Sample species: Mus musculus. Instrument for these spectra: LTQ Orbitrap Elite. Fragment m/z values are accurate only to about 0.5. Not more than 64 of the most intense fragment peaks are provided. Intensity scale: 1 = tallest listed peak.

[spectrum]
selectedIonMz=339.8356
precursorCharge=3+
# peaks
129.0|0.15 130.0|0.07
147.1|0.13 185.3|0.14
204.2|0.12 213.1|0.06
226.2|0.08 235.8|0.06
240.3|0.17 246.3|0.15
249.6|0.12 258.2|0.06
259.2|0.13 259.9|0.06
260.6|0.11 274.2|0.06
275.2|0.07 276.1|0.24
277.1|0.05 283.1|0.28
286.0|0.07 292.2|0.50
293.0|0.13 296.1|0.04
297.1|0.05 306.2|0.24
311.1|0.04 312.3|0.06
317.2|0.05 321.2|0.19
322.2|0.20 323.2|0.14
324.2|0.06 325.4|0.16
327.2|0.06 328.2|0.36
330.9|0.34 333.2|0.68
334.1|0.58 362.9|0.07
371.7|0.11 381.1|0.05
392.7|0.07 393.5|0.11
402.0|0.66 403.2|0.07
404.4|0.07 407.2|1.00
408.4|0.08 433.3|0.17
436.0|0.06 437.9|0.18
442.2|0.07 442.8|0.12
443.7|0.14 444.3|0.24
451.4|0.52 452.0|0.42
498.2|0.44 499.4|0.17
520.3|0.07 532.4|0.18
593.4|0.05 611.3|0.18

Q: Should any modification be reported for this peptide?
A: Yes. The peptide carries the following: dehydration on the N-terminus.

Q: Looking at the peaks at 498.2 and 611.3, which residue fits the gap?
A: A gap of 113.1 fits leucine or isoleucine (L/I), residue mass 113.1.

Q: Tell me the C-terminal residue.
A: Lysine, symbol K.

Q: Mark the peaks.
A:
| m/z | ion |
|---|---|
| 147.1 | y1 +K |
| 276.1 | y2 +E |
| 407.2 | y3 +M |
| 204.2 | y3^2 |
| 520.3 | y4 +L |
| 260.6 | y4^2 |
| 325.4 | y5^2 +E |
| 185.3 | b3^2 +[Dehydrated]-EKE |
| 498.2 | b4 +E |
| 249.6 | b4^2 |
| 611.3 | b5 +L |
| 306.2 | b5^2 |
| 371.7 | b6^2 +M |
| 258.2 | y2-H2O |
| 259.2 | y2-NH3 |
| 408.4 | y3 isotope |
| 499.4 | b4 isotope |

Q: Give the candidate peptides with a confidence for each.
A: [Dehydrated]-EKEELMEK (prob. 99%)

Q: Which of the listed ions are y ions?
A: y1, y2, y3, y4 and y5.